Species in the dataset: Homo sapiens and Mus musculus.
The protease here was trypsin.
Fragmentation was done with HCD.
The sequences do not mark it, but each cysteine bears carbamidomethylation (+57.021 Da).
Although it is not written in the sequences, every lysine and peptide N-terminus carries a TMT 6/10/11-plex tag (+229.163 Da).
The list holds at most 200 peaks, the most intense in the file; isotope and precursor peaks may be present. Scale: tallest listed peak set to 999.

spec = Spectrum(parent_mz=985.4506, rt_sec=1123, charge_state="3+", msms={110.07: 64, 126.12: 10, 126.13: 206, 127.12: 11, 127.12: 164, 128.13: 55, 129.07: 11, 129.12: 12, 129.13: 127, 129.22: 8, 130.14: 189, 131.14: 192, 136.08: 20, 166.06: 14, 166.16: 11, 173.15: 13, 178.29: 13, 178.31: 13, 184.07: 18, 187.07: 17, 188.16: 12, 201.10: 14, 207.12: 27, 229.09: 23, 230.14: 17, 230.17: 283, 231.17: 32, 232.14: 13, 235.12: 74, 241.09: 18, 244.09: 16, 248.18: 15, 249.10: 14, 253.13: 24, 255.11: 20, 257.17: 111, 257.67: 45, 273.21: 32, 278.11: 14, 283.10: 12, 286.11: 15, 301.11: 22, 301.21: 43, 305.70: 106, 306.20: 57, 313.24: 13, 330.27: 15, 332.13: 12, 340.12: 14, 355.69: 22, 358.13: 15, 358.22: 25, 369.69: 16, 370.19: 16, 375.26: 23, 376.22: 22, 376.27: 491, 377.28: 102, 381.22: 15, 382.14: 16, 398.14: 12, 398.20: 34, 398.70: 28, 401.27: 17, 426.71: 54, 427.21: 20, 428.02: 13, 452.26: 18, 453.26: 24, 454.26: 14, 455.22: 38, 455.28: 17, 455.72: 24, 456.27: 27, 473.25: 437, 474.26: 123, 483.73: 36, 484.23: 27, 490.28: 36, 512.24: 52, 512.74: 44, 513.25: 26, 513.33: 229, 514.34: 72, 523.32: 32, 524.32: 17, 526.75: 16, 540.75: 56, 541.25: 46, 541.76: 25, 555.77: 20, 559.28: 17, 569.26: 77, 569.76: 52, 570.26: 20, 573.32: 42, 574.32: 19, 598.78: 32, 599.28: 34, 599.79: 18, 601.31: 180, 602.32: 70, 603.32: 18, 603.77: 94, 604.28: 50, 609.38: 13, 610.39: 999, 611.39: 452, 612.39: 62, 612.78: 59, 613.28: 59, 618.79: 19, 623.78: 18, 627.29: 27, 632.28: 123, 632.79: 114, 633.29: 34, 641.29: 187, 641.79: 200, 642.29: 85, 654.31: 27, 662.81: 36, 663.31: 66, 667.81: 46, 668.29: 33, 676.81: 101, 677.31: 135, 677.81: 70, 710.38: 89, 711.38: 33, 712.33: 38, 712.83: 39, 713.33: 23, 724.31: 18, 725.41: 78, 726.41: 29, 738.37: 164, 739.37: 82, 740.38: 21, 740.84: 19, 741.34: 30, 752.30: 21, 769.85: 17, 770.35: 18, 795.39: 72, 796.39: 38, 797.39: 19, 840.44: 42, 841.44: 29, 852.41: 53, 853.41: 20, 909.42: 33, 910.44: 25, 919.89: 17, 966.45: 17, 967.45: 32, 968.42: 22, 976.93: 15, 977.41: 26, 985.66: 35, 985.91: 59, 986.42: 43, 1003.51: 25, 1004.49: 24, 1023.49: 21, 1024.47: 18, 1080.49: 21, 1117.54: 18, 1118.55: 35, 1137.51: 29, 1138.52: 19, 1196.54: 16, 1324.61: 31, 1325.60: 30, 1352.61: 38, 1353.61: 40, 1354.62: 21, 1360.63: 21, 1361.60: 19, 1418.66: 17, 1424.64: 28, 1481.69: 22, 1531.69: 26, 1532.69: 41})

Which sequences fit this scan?
AGDQHGGGGGGGSGAAGGGGGENYDDPHK, probability 99%

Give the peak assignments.
376.27  y(1)
513.33  y(2)
257.17  y(2)++
610.39  y(3)
305.70  y(3)++
725.41  y(4)
840.44  y(5)
1003.51  y(6)
1117.54  y(7)
559.28  y(7)++
1360.63  y(10)
1531.69  y(13)
301.21  b(1)
358.22  b(2)
473.25  b(3)
601.31  b(4)
738.37  b(5)
369.69  b(5)++
795.39  b(6)
398.20  b(6)++
852.41  b(7)
426.71  b(7)++
909.42  b(8)
455.22  b(8)++
966.45  b(9)
483.73  b(9)++
1023.49  b(10)
512.24  b(10)++
1080.49  b(11)
540.75  b(11)++
1137.51  b(12)
569.26  b(12)++
612.78  b(13)++
641.29  b(14)++
1352.61  b(15)
676.81  b(15)++
712.33  b(16)++
740.84  b(17)++
603.77  b(13)-H2O++
632.28  b(14)-H2O++
667.81  b(15)-H2O++
668.29  b(15)-NH3++
273.21  a(1)
573.32  a(4)
710.38  a(5)
1324.61  a(15)
129.07  int(GA)
187.07  int(GE)
207.12  int(PH-CO)
229.09  int(GGGG)
235.12  int(PH)
244.09  int(DQ)
278.11  int(NY)
301.11  int(GDQ)
358.13  int(GGEN)
110.07  H immonium
136.08  Y immonium
230.17  tag ion
126.12  reporter ion
126.13  reporter ion
127.12  reporter ion
128.13  reporter ion
129.13  reporter ion
130.14  reporter ion
131.14  reporter ion
231.17  tag ion iso1
257.67  y(2)++ iso1
306.20  y(3)++ iso1
377.28  y(1) iso1
398.70  b(6)++ iso1
427.21  b(7)++ iso1
455.72  b(8)++ iso1
474.26  b(3) iso1
484.23  b(9)++ iso1
512.74  b(10)++ iso1
513.25  b(10)++ iso2
514.34  y(2) iso1
541.25  b(11)++ iso1
541.76  b(11)++ iso2
569.76  b(12)++ iso1
570.26  b(12)++ iso2
574.32  a(4) iso1
602.32  b(4) iso1
603.32  b(4) iso2
604.28  b(13)-H2O++ iso1
611.39  y(3) iso1
612.39  y(3) iso2
613.28  b(13)++ iso1
632.79  b(14)-H2O++ iso1
633.29  b(14)-H2O++ iso2
641.79  b(14)++ iso1
642.29  b(14)++ iso2
677.31  b(15)++ iso1
677.81  b(15)++ iso2
711.38  a(5) iso1
712.83  b(16)++ iso1
713.33  b(16)++ iso2
726.41  y(4) iso1
739.37  b(5) iso1
740.38  b(5) iso2
741.34  b(17)++ iso1
796.39  b(6) iso1
797.39  b(6) iso2
841.44  y(5) iso1
853.41  b(7) iso1
1138.52  b(12) iso1
1353.61  b(15) iso1
1354.62  b(15) iso2
1532.69  y(13) iso1

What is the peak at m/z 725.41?
m/z 725.41: y(4), the last 4 residues (DPHK), charge 1+.